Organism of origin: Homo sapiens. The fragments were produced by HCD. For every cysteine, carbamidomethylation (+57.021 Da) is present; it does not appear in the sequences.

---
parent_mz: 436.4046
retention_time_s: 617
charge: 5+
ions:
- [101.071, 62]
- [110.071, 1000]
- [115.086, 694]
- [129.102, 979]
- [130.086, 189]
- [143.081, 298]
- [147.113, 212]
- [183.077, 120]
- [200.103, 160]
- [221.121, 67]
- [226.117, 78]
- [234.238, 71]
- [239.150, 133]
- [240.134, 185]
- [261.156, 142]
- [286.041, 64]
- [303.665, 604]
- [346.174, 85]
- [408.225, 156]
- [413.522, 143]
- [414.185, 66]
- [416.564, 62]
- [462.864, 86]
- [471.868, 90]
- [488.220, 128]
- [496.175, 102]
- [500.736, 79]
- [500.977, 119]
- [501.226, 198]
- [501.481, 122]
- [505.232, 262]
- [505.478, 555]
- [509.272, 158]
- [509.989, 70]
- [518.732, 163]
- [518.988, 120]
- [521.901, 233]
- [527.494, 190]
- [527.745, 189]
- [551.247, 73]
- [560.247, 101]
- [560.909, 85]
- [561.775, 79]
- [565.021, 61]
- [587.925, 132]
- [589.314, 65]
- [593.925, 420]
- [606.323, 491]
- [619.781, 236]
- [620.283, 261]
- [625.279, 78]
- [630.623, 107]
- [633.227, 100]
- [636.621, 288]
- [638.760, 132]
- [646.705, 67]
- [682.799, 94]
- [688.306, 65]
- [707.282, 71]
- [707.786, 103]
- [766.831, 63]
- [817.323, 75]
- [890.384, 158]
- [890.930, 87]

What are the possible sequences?
AAQKTDTSHHDQDHPTFNK
P(correct): 99%

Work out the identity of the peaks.
101.071 = imm. Q | 110.071 = imm. H | 115.086 = a2 | 129.102 = y1-H2O | 130.086 = y1-NH3 | 143.081 = b2 | 147.113 = y1 | 200.103 = AQ internal | 261.156 = y2 | 303.665 = y5^2 | 346.174 = PTF internal | 408.225 = y3 | 413.522 = y10^3 | 488.220 = y12^3 | 496.175 = HDQD internal | 509.272 = y4 | 521.901 = y13^3 | 551.247 = y9^2 | 560.247 = y14^3 | 593.925 = y15^3 | 606.323 = y5 | 619.781 = y10^2 | 620.283 = y10^2+i | 636.621 = y16^3 | 688.306 = y11^2 | 890.384 = y15^2